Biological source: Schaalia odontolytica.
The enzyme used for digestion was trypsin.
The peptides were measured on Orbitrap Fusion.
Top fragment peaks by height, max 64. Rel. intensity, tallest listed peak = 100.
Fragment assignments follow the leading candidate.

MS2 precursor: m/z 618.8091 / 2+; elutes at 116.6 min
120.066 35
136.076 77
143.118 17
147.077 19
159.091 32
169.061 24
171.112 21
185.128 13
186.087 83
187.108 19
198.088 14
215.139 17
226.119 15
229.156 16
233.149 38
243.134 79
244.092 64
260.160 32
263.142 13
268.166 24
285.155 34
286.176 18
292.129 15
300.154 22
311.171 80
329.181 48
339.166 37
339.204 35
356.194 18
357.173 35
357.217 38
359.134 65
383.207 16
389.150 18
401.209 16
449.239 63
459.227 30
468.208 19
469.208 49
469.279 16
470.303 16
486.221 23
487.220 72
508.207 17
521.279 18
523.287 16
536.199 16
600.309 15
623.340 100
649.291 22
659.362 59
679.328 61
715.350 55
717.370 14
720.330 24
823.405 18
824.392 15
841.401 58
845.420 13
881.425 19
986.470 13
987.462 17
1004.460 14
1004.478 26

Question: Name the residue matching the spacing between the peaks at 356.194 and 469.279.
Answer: The step is 113.085; leucine or isoleucine (L/I) has residue mass 113.084 and matches it.

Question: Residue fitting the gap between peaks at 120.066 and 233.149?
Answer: The observed gap, 113.083, agrees with the residue mass of leucine or isoleucine (L/I), 113.084.

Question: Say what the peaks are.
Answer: [(120.07, "y1"), (233.15, "y2"), (881.43, "y8"), (186.09, "b2"), (285.16, "b3"), (356.19, "b4"), (469.28, "b5"), (841.40, "b9"), (1004.46, "b10"), (215.14, "y2-H2O"), (169.06, "b2-NH3"), (339.17, "b4-NH3"), (823.41, "b9-H2O"), (986.47, "b10-H2O"), (292.13, "int AGY"), (300.15, "int ALD"), (136.08, "Imm-Y")]

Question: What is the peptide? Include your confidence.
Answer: GQVALDEAGYIT
Conf.: 99%

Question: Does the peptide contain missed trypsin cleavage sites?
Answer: Zero missed sites.

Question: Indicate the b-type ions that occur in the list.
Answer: b2, b3, b4, b5, b9 and b10.

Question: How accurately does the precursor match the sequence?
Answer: The calculated m/z equals 618.8090; accordingly, the error equals +0.2 ppm.

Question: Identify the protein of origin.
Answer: Thioredoxin reductase (trxB, A0A857A6Q9), residues 282 to 293; number of other genes with the same peptide: 1.